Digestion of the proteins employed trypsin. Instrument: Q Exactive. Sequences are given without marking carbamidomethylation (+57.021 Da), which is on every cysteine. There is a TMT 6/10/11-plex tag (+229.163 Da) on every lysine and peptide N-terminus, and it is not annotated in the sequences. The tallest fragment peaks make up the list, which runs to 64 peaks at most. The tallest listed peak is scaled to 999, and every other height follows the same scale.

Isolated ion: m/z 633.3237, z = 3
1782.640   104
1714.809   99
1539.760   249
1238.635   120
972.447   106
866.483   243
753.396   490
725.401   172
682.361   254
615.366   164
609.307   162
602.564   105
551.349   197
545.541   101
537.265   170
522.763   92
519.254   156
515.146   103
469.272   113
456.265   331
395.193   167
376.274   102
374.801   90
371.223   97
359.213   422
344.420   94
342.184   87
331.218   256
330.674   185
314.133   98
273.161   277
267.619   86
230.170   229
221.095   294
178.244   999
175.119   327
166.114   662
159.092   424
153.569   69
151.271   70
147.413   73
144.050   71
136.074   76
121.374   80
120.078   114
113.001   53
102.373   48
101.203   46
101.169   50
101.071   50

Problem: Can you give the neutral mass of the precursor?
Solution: Computed: 1896.949 Da. Method: (m/z − 1.00728) × 3.

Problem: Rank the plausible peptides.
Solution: EPPEAIWADDVDRR (0.99)

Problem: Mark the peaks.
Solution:
- imm(W), 159.09
- y(2)++, 166.11
- y(1), 175.12
- cleaved tag, 230.17
- y(4)++, 273.16
- y(5)++, 330.67
- y(2), 331.22
- b(1), 359.21
- int(PPEA), 395.19
- b(2), 456.27
- b(4), 682.36
- a(5), 725.40
- b(5), 753.40
- b(6), 866.48
- b(9), 1238.64
- y(13), 1539.76

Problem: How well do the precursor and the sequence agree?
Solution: The calculated value is m/z 633.3250, and the resulting error is -2.1 ppm.

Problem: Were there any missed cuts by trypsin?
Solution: The sequence shows 1: after R13.